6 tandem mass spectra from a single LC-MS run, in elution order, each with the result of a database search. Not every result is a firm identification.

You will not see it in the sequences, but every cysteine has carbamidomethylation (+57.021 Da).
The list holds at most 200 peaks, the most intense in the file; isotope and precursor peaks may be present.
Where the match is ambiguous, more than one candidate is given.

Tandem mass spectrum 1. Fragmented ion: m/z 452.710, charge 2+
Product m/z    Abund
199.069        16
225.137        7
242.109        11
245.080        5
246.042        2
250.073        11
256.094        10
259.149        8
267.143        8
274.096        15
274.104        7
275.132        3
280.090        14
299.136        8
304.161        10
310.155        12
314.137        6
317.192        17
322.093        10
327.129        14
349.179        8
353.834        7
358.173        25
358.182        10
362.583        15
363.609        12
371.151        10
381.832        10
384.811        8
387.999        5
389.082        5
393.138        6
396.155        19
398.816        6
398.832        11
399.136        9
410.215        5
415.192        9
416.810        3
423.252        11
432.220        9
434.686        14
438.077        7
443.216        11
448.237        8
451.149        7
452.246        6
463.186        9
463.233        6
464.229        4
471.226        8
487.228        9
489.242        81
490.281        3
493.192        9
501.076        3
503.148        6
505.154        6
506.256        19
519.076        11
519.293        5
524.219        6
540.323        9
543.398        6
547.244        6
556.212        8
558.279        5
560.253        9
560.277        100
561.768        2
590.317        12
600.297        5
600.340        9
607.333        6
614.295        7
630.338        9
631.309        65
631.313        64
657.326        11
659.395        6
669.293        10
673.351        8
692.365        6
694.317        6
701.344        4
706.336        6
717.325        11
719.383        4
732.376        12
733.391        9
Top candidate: GDTAAGDAAR (confidence 0.99)
Modified residues: none
Precursor neutral mass: 903.405 Da
Stretches of unproven order: G1-T3, A8-R10
Peak annotations:
317.192 → y3
432.220 → y4
489.242 → y5
560.277 → y6
631.313 → y7
274.104 → b3
415.192 → y4-NH3
471.226 → y5-H2O
614.295 → y7-NH3
358.173 → y8-NH3++
256.094 → b3-H2O
327.129 → b4-H2O

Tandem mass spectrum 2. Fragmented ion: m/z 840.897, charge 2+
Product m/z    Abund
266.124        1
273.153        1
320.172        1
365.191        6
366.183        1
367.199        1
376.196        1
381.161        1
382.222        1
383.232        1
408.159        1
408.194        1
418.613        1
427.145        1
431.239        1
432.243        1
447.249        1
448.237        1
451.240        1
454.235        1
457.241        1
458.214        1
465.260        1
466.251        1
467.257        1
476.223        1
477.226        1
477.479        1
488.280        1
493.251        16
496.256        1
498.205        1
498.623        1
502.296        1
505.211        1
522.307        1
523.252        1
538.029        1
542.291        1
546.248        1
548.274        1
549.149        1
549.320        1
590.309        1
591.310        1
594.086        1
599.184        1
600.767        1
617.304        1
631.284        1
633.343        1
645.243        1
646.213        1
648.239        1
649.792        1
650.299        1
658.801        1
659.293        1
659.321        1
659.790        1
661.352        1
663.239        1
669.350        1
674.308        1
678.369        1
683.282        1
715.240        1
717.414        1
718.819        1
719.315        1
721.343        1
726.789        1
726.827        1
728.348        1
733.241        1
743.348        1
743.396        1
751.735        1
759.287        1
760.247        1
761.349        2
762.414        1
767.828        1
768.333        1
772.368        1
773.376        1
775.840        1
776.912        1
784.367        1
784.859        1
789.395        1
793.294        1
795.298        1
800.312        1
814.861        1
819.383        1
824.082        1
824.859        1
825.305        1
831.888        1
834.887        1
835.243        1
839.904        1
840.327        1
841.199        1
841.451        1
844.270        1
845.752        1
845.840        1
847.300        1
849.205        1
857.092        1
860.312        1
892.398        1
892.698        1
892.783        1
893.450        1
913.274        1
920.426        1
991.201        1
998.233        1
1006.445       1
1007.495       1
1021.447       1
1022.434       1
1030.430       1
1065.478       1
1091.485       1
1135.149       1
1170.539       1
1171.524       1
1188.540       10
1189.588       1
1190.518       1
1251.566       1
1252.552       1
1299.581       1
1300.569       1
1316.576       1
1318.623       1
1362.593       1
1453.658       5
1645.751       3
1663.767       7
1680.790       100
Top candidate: LNHQPAQMSGGEQQR (confidence 0.90)
Modified residues: none
Precursor neutral mass: 1679.779 Da
Stretches of unproven order: G11-E12, Q13-R15
Peak annotations:
431.239 → y3
617.304 → y5
674.308 → y6
761.349 → y7
892.398 → y8
1091.485 → y10
546.248 → y10++
1188.540 → y11
1316.576 → y12
658.801 → y12++
1453.658 → y13
784.367 → y14++
365.191 → b3
493.251 → b4
590.309 → b5
661.352 → b6
789.395 → b7
920.426 → b8
743.348 → y7-H2O
1170.539 → y11-H2O
1171.524 → y11-NH3
1299.581 → y12-NH3
649.792 → y12-H2O++
718.819 → y13-NH3++
775.840 → y14-NH3++
476.223 → b4-NH3
772.368 → b7-NH3
633.343 → a6
831.888 → p-H2O++
1680.790 → p
650.299 → y12-H2O++ iso1
719.315 → y13-NH3++ iso1

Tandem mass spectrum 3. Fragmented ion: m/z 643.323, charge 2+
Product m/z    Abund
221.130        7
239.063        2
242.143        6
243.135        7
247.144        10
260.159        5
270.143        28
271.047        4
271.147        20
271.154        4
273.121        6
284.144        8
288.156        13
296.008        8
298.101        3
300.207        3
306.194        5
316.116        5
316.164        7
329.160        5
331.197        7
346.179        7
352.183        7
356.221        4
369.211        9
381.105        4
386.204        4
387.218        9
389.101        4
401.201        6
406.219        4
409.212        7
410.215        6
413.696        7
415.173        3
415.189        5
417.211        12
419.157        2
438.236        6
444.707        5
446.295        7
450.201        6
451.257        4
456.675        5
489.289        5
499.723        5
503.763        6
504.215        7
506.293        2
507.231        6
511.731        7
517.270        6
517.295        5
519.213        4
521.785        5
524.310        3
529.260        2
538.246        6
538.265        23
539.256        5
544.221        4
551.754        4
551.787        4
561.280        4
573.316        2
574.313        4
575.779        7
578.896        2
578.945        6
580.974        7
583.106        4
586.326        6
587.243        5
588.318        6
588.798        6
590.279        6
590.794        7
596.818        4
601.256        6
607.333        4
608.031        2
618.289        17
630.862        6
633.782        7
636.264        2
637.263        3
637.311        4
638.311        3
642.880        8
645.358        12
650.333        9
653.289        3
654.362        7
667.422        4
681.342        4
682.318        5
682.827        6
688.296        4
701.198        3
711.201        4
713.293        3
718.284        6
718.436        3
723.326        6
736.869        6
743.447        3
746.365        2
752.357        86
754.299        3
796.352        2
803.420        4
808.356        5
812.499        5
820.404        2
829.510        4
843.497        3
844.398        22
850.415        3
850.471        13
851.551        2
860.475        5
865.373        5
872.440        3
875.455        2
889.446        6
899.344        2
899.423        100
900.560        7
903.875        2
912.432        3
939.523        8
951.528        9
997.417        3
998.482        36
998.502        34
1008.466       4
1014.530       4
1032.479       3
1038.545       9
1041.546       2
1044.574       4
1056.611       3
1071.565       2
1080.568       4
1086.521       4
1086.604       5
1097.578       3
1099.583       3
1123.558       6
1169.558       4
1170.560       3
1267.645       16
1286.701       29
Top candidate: STVVFVDEAYR (confidence 0.99)
Modified residues: none
Precursor neutral mass: 1284.631 Da
Stretches of unproven order: S1-T2, A9-R11
Peak annotations:
409.212 → y3
538.265 → y4
653.289 → y5
752.357 → y6
899.423 → y7
998.502 → y8
1097.578 → y9
288.156 → b3
387.218 → b4
636.264 → y5-NH3
590.794 → y10-H2O++
270.143 → b3-H2O
369.211 → b4-H2O
260.159 → a3
298.101 → int(DEA-H2O)
316.116 → int(DEA)

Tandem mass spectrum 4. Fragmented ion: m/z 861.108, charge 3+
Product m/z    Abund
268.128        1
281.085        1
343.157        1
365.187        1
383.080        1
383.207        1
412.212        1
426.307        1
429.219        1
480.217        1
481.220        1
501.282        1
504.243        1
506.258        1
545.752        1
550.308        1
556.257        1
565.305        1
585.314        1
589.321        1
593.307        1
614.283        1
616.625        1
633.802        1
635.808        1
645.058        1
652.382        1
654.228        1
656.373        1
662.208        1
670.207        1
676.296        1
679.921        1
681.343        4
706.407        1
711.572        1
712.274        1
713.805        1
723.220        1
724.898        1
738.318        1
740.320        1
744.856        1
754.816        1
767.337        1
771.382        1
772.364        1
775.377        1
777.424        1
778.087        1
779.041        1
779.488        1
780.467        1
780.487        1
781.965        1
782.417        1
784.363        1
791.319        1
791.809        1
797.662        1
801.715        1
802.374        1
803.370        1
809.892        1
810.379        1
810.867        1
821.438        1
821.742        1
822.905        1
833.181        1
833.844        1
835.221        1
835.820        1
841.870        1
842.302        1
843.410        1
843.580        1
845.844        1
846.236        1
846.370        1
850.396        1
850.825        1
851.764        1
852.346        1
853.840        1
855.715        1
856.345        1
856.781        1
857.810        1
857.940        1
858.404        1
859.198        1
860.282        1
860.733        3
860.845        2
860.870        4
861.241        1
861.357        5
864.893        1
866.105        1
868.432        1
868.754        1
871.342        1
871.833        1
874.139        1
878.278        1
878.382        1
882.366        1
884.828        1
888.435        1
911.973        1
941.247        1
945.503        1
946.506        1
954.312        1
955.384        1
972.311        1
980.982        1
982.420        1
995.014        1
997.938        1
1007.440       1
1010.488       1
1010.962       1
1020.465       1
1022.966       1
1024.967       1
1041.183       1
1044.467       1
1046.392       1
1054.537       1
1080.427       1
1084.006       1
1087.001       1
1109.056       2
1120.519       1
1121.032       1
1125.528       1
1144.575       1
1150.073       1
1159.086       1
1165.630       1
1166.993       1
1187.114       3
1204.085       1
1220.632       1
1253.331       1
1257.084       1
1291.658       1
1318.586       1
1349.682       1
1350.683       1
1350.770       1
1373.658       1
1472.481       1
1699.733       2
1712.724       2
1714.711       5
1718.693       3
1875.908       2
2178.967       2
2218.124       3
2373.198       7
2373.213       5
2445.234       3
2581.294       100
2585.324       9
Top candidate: HAGVDLLASVAADGSTDRDALTAQAR (confidence 0.60)
Precursor neutral mass: 2580.302 Da
Peak annotations:
501.282 → y9++
681.343 → y13++
809.892 → y16++
1875.908 → y19
995.014 → y20++
1109.056 → y22++
2373.198 → y24
1187.114 → y24++
480.217 → b5
593.307 → b6
777.424 → b8
1220.632 → b13
1204.085 → b25++
1150.073 → y23-NH3++
945.503 → b10-H2O
565.305 → a6
2581.294 → p

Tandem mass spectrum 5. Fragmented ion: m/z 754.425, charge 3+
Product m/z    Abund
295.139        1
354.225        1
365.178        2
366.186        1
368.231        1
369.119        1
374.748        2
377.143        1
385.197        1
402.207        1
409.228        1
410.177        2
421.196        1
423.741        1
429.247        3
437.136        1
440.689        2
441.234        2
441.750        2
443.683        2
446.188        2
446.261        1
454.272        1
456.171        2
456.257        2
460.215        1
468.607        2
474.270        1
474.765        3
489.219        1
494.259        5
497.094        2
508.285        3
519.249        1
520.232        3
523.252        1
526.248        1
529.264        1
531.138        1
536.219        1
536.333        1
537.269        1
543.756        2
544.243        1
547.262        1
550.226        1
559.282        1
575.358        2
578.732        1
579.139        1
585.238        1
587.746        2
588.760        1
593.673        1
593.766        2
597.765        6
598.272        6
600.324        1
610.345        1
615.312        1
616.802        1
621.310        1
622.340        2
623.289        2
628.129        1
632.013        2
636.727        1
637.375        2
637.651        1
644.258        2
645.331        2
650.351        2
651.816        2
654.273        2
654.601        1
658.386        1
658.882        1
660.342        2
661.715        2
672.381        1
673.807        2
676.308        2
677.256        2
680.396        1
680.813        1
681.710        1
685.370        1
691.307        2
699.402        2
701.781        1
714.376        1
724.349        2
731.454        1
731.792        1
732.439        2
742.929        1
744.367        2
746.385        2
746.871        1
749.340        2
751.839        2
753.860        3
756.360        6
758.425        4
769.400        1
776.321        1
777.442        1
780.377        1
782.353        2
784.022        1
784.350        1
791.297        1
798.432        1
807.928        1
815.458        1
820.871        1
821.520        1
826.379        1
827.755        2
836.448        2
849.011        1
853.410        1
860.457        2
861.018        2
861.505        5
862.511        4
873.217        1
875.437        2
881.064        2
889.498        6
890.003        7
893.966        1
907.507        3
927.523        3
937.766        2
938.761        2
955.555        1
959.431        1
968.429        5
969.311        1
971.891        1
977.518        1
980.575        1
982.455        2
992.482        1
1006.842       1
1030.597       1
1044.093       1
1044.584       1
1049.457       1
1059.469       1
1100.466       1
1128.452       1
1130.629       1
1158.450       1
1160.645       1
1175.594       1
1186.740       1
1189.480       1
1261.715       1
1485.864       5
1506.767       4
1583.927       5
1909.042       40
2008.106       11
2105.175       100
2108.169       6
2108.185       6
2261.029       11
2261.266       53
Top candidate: GVPVMGHVGLRPQAVLLEGGFK (confidence 0.90)
Modified residues: none
Precursor neutral mass: 2260.253 Da
Stretches of unproven order: G1-V2, G6-H7, G9-L16, G19-K22
Peak annotations:
537.269 → y5
650.351 → y6
742.929 → y14++
1583.927 → y15
889.498 → y17++
1909.042 → y18
2008.106 → y19
2105.175 → y20
927.523 → b18++
519.249 → y5-H2O
520.232 → y5-NH3
1044.093 → y20-H2O++
2261.266 → p
890.003 → y17++ iso1

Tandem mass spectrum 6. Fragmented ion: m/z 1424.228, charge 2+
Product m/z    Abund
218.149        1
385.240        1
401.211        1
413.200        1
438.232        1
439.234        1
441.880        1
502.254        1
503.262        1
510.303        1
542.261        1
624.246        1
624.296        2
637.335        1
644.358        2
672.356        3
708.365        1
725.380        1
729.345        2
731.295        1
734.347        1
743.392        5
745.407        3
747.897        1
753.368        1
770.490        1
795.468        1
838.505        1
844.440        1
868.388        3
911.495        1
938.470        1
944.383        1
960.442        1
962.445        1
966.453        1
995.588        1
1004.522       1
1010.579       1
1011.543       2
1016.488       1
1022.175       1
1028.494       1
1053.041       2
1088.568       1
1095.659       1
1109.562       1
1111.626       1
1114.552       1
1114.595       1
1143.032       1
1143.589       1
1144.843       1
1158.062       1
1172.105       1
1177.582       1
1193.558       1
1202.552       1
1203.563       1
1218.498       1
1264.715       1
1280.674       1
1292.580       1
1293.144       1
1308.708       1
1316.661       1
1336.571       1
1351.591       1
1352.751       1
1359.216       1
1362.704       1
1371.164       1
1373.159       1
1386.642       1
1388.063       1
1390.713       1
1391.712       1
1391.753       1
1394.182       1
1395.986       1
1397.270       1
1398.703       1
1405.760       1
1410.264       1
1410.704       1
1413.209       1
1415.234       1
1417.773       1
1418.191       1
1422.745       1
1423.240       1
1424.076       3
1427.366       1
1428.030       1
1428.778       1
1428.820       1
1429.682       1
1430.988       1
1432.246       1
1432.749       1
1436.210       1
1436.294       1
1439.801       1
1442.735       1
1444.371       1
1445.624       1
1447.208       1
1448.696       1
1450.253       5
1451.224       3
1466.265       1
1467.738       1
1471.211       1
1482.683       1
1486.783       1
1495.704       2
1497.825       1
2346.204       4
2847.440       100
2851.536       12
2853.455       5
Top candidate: TADLTGLAPAVVATAGFDPLVDQGEGYAK (confidence 0.90)
Modified residues: none
Precursor neutral mass: 2846.441 Da
Stretches of unproven order: T1-D3, G6-L7, V11-A15, G16-L20, V21-Q23, G24-E25, G26-Y27, A28-K29
Peak annotations:
218.149 → y2
438.232 → y4
624.296 → y6
966.453 → y9
1495.704 → y14
1004.522 → y20++
1053.041 → y21++
1088.568 → y22++
2346.204 → y24
1280.674 → y26++
401.211 → b4
502.254 → b5
672.356 → b7
743.392 → b8
911.495 → b10
1352.751 → b15
734.347 → y7-H2O
725.380 → b8-H2O
1391.753 → b16-H2O
644.358 → a7
1415.234 → p-H2O++
2847.440 → p

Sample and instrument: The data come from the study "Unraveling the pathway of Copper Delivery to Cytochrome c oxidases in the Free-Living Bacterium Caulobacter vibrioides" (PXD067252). The biological source of the sample is Caulobacter vibrioides NA1000. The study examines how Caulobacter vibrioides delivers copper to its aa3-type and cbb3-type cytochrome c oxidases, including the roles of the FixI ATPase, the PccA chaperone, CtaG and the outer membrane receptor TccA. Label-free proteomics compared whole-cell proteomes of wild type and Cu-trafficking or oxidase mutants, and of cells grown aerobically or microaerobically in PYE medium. Sample details: strain: NA1000; material: whole cells. The digest was prepared with trypsin. The experiment used timsTOF Pro as its mass spectrometer.